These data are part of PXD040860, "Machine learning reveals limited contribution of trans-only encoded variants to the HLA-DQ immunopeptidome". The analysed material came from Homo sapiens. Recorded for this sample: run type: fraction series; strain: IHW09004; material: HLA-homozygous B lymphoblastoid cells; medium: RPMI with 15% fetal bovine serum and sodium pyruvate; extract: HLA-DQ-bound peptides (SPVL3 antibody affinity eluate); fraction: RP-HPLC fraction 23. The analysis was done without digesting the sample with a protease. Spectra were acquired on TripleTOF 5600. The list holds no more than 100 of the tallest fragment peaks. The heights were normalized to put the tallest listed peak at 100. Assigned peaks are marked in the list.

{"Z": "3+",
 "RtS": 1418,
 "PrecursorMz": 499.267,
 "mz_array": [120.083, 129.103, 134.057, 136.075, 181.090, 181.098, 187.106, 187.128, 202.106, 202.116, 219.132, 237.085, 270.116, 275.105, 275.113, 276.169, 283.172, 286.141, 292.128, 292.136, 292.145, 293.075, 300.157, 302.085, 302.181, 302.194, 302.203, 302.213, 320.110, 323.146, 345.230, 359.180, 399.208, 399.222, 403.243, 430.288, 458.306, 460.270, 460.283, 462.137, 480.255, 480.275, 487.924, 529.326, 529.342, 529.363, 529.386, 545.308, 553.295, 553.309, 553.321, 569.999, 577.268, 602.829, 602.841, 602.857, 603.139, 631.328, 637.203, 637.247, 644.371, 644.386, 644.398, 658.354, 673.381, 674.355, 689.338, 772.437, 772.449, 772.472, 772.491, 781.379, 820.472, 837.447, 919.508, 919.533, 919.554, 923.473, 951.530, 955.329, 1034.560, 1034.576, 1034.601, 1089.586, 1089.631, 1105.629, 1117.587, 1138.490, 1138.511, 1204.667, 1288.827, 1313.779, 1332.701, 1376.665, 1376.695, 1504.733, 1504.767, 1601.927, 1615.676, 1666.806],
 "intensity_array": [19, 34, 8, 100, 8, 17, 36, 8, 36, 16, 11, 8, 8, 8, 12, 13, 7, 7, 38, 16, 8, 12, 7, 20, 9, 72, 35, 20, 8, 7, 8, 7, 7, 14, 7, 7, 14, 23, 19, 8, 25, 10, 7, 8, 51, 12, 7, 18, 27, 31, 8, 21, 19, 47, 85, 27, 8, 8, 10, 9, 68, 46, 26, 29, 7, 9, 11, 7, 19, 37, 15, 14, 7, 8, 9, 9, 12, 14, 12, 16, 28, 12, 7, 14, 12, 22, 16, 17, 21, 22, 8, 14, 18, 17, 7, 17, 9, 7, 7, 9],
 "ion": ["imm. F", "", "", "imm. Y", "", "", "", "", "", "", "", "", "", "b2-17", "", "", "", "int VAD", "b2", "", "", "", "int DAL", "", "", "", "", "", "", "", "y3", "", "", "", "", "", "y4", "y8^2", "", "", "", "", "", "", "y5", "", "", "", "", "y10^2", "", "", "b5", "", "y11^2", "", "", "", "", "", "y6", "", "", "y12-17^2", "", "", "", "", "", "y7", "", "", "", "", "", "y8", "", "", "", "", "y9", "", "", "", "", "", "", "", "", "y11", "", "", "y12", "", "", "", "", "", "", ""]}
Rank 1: YQVADFKDALARV
Estimated confidence: 99%
Other candidates: n/a
Mods: none; Formula: C68H106N18O20; Theoretical neutral mass: 1494.7831 Da; Protein: Ribonuclease T2 (RNASET2, O00584); Position in protein: 163-175; Residues the ladder does not order: A11-V13